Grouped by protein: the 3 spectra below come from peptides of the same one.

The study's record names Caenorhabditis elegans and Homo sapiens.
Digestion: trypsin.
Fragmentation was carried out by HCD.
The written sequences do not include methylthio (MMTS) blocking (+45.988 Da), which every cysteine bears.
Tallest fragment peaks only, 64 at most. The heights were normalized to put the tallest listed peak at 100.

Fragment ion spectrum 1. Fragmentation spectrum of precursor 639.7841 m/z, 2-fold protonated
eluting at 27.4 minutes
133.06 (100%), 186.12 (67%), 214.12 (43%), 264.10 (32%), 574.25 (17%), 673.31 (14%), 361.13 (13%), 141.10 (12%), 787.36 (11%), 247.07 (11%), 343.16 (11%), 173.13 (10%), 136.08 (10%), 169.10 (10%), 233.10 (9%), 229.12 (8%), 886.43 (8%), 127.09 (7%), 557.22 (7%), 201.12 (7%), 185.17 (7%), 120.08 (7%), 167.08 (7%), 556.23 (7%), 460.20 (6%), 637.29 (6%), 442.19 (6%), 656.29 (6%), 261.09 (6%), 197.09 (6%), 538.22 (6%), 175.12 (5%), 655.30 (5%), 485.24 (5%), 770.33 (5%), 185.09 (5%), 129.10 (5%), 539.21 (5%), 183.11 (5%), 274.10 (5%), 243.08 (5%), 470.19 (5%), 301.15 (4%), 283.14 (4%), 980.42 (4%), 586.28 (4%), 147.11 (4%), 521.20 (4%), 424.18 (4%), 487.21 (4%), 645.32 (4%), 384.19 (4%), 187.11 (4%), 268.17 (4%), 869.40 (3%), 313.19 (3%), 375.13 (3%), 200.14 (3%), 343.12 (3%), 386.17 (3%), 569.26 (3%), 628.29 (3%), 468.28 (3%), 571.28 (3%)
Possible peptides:
- NVSTGDVNVEMN (near certain, 99%)
Interpreted peaks: 133.06: y1; 169.10: internal VS-H2O; 186.12: a2; 187.11: internal VS; 197.09: b2-NH3; 201.12: internal VE-CO; 214.12: b2; 229.12: internal VE; 233.10: internal EM-CO; 243.08: internal EM-H2O; 247.07: y2-NH3; 261.09: internal EM; 264.10: y2; 274.10: internal TGD; 283.14: b3-H2O; 301.15: b3; 313.19: internal VNV; 343.16: internal NVE; 361.13: internal STGD; 375.13: y3-H2O; 384.19: b4-H2O; 386.17: internal GDVN; 442.19: b5-NH3; 556.23: b6-H2O; 557.22: b6-NH3; 574.25: b6; 645.32: a7; 655.30: b7-H2O; 656.29: b7-NH3; 673.31: b7; 770.33: b8-NH3; 787.36: b8; 869.40: b9-NH3; 886.43: b9

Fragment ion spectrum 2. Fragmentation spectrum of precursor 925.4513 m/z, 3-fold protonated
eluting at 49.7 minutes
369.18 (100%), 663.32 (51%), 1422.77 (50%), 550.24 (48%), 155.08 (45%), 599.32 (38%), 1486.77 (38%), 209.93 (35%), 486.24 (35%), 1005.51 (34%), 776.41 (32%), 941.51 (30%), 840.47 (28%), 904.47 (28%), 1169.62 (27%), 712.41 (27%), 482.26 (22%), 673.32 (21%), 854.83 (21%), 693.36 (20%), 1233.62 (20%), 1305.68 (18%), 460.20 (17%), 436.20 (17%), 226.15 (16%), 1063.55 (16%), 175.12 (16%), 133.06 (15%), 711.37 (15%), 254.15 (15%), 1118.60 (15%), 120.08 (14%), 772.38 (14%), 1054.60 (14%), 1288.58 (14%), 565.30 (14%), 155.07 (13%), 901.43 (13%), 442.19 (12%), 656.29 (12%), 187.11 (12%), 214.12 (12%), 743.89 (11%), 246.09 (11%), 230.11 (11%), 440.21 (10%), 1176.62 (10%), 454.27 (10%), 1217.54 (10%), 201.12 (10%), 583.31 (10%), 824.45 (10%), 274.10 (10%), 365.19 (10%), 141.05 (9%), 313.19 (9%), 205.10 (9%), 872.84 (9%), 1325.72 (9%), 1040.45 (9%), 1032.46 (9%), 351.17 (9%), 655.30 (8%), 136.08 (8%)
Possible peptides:
- VSTGDVNVEMNAAPGVDLTQLLNNM[Oxidation]R (near certain, 99%)
Interpreted peaks: 175.12: y1; 187.11: b2; 254.15: internal PGV; 274.10: internal TGD; 313.19: internal VNV; 369.18: internal PGVD; 436.20: y3; 442.19: b5-H2O; 460.20: b5; 482.26: internal PGVDL; 486.24: y4-CH4SO; 550.24: y4; 583.31: internal PGVDLT; 599.32: y5-CH4SO; 655.30: b7-H2O; 656.29: b7-NH3; 663.32: y5; 673.32: b7; 712.41: y6-CH4SO; 743.89: y13++; 772.38: b8; 776.41: y6; 840.47: y7-CH4SO; 901.43: b9; 904.47: y7; 941.51: y8-CH4SO; 1005.51: y8; 1032.46: b10; 1054.60: y9-CH4SO; 1118.60: y9; 1169.62: y10-CH4SO; 1217.54: b12; 1233.62: y10; 1288.58: b13; 1325.72: y12-CH4SO; 1422.77: y13-CH4SO; 1486.77: y13

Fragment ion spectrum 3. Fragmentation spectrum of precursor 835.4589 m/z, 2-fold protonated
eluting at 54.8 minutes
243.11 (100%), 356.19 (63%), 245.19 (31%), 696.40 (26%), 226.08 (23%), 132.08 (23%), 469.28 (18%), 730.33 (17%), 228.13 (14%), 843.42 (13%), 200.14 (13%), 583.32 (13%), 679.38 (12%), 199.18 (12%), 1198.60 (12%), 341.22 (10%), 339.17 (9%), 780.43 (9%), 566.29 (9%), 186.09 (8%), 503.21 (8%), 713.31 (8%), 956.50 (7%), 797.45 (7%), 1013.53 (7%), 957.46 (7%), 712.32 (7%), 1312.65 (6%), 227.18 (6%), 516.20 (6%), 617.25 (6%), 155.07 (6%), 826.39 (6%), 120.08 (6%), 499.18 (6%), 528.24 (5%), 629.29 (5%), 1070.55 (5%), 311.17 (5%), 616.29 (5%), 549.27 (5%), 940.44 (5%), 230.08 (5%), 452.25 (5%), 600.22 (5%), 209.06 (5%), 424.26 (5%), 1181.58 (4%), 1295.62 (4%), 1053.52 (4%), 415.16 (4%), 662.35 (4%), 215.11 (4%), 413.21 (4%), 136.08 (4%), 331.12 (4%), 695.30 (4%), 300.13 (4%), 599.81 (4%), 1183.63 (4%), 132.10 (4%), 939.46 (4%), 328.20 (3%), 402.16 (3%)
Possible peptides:
- NQILNLTTDNANILL (near certain, 99%)
Interpreted peaks: 132.10: y1; 186.09: internal NA; 200.14: internal LN-CO; 215.11: a2; 226.08: b2-NH3; 227.18: y2-H2O; 228.13: internal LN; 230.08: internal DN; 243.11: b2; 245.19: y2; 300.13: internal NAN; 328.20: a3; 331.12: internal TDN; 339.17: b3-NH3; 341.22: internal ILN; 356.19: b3; 402.16: internal TDNA; 413.21: internal NANI; 415.16: internal DNAN; 452.25: b4-NH3; 469.28: b4; 566.29: b5-NH3; 583.32: b5; 679.38: b6-NH3; 696.40: b6; 780.43: b7-NH3; 797.45: b7; 956.50: y9-H2O; 1013.53: b9; 1181.58: b11-NH3; 1183.63: y11-H2O; 1198.60: b11; 1295.62: b12-NH3; 1312.65: b12

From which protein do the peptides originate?
Keratin, type I cytoskeletal 10 (KRT10, P13645, Homo sapiens).

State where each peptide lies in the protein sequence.
NQILNLTTDNANILL (208-222), NVSTGDVNVEMN (296-307), VSTGDVNVEMNAAPGVDLTQLLNNMR (297-322).

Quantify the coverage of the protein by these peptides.
Residues covered: 42; residues in the protein: 584; coverage: 7%.